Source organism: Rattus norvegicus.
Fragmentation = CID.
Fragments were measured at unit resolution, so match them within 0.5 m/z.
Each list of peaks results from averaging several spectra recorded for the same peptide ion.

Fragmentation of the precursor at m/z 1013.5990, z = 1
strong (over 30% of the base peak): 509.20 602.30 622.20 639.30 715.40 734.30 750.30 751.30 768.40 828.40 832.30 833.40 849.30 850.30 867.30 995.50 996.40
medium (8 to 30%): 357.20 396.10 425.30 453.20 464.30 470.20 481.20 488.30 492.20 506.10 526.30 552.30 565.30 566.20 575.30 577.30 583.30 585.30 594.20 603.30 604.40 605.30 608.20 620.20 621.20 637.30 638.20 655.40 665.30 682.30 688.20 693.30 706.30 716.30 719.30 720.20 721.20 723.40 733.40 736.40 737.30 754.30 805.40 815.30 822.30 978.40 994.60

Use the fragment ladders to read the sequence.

The uncharged mass of the precursor at m/z 1013.5990 (1+) is 1012.592 Da.

y series, read from the C-terminus, beginning at water plus a proton (19.018):
y? 488.30: +469.28 = a stretch that the mass alone does not identify
y? 602.30: +114.00 = N
y? 715.40: +113.10 = L/I
y? 828.40: +113.00 = L/I
Subtracting the last y ion from MH+: 185.20 = possibly A + N, or G + K/Q

With a proton (1.007) as the starting point, the b ladder from the N-terminus reads:
b? 526.30: +525.29 = a stretch that the mass alone does not identify
b? 639.30: +113.00 = L/I
b? 768.40: +129.10 = E
b? 867.30: +98.90 = V
Gap between the last b ion and the whole peptide (MH+, less water): 128.29 = K/Q

Putting the steps together: (185.20 Da)LLNLEV(K/Q). This is not a full sequence. L = Leu or Ile.

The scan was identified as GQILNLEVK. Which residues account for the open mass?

- GQ: calculated 185.080, observed 185.20
The whole peptide comes to 1012.592 Da, against 1012.592 measured.

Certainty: secure, 99%
Explained peaks: 357.20 y3-H2O, 488.30 y4, 509.20 b5-NH3, 526.30 b5, 602.30 y5, 603.30 y5 isotope, 639.30 b6, 715.40 y6, 716.30 y6 isotope, 750.30 b7-H2O, 768.40 b7, 828.40 y7, 849.30 b8-H2O, 867.30 b8, 995.50 precursor-H2O